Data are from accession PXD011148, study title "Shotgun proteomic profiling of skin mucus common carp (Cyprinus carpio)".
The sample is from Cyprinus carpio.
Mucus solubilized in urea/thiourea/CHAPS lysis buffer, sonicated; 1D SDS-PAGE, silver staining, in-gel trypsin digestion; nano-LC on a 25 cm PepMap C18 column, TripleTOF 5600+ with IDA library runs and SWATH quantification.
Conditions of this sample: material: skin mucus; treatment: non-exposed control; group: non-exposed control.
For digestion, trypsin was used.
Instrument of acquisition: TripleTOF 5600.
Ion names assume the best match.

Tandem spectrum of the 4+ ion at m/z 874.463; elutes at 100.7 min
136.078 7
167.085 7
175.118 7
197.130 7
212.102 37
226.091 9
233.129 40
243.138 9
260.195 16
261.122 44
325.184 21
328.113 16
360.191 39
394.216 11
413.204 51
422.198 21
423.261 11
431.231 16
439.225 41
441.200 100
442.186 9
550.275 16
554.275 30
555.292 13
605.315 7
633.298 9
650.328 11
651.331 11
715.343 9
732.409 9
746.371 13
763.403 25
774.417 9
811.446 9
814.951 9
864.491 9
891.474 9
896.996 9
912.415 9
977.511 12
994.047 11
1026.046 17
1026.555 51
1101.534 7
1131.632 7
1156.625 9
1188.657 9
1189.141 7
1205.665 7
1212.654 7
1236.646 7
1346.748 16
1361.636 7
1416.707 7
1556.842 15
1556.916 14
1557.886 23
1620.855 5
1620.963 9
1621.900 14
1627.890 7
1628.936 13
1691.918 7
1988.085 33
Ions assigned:
* 260.195 = y2
* 423.261 = y3
* 811.446 = y7
* 1620.855 = y15
* 1691.918 = y16
* 977.511 = y18++
* 1026.046 = y19++
* 328.113 = b3
* 441.200 = b4
* 554.275 = b5
* 994.047 = y19-CH4SO++
* 1236.646 = y23-NH3++
* 413.204 = a4
* 325.184 = internal-QPV
* 360.191 = internal-PYV
* 439.225 = internal-PVQN
* 136.078 = immonium Y
Sequences that fit:
1. [Gln->pyro-Glu]-QSEILQPVQNPNLPYVAPISGGLREGM[Oxidation]ALYLK [90%]
Molecular formula: C158H252N40O47S
Matched intensity: 38%
Cleavages seen: 10 of 31
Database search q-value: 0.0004
Residues whose order the peaks leave open: Q1-E3, Q6-L13, Y15-V16, P18-E25, G26-L29, L31-K32